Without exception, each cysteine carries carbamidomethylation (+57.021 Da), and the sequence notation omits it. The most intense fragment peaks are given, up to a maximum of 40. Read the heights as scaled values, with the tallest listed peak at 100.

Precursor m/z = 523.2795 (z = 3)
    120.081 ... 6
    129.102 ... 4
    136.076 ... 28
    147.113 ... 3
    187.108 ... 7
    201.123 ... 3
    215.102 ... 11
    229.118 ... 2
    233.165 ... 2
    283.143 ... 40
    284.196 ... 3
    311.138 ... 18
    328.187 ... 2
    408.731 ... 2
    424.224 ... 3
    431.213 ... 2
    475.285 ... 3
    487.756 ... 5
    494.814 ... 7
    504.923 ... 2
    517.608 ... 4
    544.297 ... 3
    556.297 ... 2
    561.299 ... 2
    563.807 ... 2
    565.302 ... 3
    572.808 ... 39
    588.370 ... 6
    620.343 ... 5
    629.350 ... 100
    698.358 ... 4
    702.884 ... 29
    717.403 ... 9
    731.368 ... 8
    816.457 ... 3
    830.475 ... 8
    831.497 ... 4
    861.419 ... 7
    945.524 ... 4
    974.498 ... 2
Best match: YFIGLIYHREEK - 99%
Share of listed intensity explained: 78% | Backbone bonds with an ion: 9 of 11 | Neutral mass: 1566.817 Da | Residues the ladder does not order: R9-E11
Assignments:
120.081,imm F
129.102,y1-18
136.076,imm Y
147.113,y1
283.143,a2
284.196,internal-IGL
311.138,b2
424.224,b3
431.213,y6^2+
487.756,y7^2+
517.608,parent-17^3+
544.297,y8^2+
561.299,y4
563.807,y9-18^2+
572.808,y9^2+
620.343,y10-18^2+
629.350,y10^2+
698.358,y5
702.884,y11^2+
861.419,y6
974.498,y7

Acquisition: Experimental condition: run type: standard. Fragment ions were generated by HCD. The sample consists of synthetic peptides.